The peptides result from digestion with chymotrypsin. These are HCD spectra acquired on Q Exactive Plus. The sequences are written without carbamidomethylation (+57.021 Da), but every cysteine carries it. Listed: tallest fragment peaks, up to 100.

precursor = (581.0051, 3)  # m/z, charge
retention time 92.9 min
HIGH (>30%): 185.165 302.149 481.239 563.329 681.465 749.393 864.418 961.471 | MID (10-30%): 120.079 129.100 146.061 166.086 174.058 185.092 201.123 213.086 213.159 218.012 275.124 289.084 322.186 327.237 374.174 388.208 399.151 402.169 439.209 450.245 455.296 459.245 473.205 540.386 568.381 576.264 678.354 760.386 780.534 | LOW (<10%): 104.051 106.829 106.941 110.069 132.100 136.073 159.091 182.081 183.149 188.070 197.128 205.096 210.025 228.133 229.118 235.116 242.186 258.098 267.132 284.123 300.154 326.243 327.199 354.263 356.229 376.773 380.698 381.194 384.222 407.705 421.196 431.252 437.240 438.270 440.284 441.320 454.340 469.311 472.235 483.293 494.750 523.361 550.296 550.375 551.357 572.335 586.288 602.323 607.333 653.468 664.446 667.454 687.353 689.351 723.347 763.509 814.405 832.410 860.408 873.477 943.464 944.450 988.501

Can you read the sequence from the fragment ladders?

The neutral mass of the precursor (m/z 581.0051, 3+) is 1739.993 Da.

y series read C-terminus first; origin at water plus a proton (19.018):
y1 166.086: +147.068 = F
y2 322.186: +156.100 = R
y3 450.245: +128.059 = Q
y4 563.329: +113.084 = L/I
y5 678.354: +115.025 = D
y6 749.393: +71.039 = A
y7 864.418: +115.025 = D
y8 961.471: +97.053 = P
Taking the last y ion from MH+ leaves 779.53 = a stretch that the mass alone does not identify

Reading the b ions from the N-terminus, with a proton (1.007) as the start:
b2 213.159: +212.152 = a gap that may be L/I + V (this step gives no order)
b3 326.243: +113.084 = L/I
b4 454.340: +128.097 = K
b5 568.381: +114.041 = N
b6 681.465: +113.084 = L/I
b7 780.534: +99.069 = V

These singly charged ions give only part of the sequence: [212.152]LKNLVPDADLQRF. Each L may be isoleucine.

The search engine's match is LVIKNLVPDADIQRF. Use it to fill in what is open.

LV weighs 212.152, for the gap of 212.152.
The peptide's calculated mass is 1739.993 Da.

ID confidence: 0.99
What each peak is:
- immonium F, 120.079
- y1, 166.086
- int. PD-CO, 185.092
- a2, 185.165
- int. VP, 197.128
- int. DI-CO, 201.123
- int. PD, 213.086
- b2, 213.159
- int. NL, 228.133
- int. DI, 229.118
- int. IK, 242.186
- int. PDA, 284.123
- int. ADI, 300.154
- y2, 322.186
- b3, 326.243
- int. NLV, 327.199
- int. IKN, 356.229
- int. PDAD, 399.151
- y3, 450.245
- b4, 454.340
- int. VIKN, 455.296
- int. IKNL, 469.311
- y8-H2O++, 472.235
- y8++, 481.239
- a5, 540.386
- b5-H2O, 550.375
- b5-NH3, 551.357
- y4, 563.329
- b5, 568.381
- a6, 653.468
- y5, 678.354
- b6, 681.465
- y6, 749.393
- b7-NH3, 763.509
- b7, 780.534
- y7, 864.418
- y8-H2O, 943.464
- y8-NH3, 944.450
- y8, 961.471